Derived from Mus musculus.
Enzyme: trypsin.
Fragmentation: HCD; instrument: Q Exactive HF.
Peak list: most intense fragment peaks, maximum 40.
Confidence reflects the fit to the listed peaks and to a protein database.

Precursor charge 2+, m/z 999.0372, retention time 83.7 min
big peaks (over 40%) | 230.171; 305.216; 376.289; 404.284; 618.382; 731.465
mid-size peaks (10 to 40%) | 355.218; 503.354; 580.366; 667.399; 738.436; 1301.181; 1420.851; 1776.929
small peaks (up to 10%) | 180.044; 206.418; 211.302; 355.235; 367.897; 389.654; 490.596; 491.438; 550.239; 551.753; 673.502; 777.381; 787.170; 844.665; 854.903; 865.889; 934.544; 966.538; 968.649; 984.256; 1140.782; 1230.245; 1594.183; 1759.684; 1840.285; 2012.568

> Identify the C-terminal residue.
Glutamate, symbol E.

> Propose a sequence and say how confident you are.
[+304.2071]-VVDLM[+15.9949]AYM[+15.9949]ASK[+304.2071]E [99%]

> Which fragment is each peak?
305.22 is tag ion, 376.29 is a1, 404.28 is b1, 503.35 is b2, 580.37 is y2, 618.38 is b3, 667.40 is y3, 731.47 is b4, 738.44 is y4

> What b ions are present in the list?
b1, b2, b3 and b4.

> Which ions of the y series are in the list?
y2, y3 and y4.

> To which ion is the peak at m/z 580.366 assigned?
m/z 580.366 is due to y2, that is, the last 2 residues (KE), charge 1+.